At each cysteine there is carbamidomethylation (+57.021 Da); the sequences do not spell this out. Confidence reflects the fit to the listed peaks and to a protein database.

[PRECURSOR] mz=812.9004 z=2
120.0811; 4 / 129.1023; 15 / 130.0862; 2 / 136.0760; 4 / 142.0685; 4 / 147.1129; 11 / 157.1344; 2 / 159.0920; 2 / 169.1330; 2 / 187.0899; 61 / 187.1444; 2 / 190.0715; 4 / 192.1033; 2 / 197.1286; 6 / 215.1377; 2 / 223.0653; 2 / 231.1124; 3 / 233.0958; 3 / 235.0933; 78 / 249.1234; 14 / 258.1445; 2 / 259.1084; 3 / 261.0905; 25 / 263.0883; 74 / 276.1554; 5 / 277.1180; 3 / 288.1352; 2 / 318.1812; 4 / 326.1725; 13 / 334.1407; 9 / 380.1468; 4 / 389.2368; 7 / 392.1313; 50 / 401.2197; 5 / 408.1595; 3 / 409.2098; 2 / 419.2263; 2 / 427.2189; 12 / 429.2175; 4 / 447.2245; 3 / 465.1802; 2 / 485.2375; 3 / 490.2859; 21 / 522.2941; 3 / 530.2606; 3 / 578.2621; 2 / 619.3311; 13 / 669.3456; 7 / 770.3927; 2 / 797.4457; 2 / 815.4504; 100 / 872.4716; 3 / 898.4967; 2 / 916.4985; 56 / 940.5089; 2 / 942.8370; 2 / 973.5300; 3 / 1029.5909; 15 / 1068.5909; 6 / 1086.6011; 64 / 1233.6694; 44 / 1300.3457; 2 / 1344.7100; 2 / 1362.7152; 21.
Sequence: MMEFGLTPVETLEK
Match confidence: 99%
Mods: none
Precursor mass error: -1.6 ppm
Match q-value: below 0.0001
Precursor neutral mass: 1623.786 Da
Order not fixed by the main ion series: P8-V9
Peak assignments: [(120.0811, "immonium F"), (129.1023, "y1-H2O"), (130.0862, "y1-NH3"), (147.1129, "y1"), (169.1330, "int. PV-CO"), (187.1444, "int. LT-CO"), (197.1286, "int. PV"), (215.1377, "int. LT"), (233.0958, "int. ME-CO"), (235.0933, "a2"), (249.1234, "int. EF-CO"), (258.1445, "y2-H2O"), (259.1084, "int. EF-H2O"), (261.0905, "int. ME"), (263.0883, "b2"), (276.1554, "y2"), (277.1180, "int. EF"), (318.1812, "int. FGL"), (326.1725, "int. PVE"), (334.1407, "int. EFG"), (389.2368, "y3"), (392.1313, "b3"), (408.1595, "int. MEF"), (419.2263, "int. FGLT"), (427.2189, "int. TPVE"), (447.2245, "int. EFGL"), (465.1802, "int. MEFG"), (490.2859, "y4"), (619.3311, "y5"), (669.3456, "int. PVETLE"), (797.4457, "y7-H2O"), (815.4504, "y7"), (916.4985, "y8"), (1029.5909, "y9"), (1068.5909, "y10-H2O"), (1086.6011, "y10"), (1233.6694, "y11"), (1344.7100, "y12-H2O"), (1362.7152, "y12")]

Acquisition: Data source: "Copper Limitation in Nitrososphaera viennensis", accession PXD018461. Biological source: Nitrososphaera viennensis EN76. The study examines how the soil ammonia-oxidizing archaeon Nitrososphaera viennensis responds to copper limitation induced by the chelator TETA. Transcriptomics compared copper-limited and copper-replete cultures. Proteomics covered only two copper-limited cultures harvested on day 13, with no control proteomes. Experimental condition: strain: EN76; material: cells; treatment: copper limitation (TETA chelator); time: 13 days; extract: TRIzol protein extract. Protease: trypsin. Data were collected on Q Exactive Plus. Where isotope peaks gave a fragment's charge, it was converted to its singly charged m/z.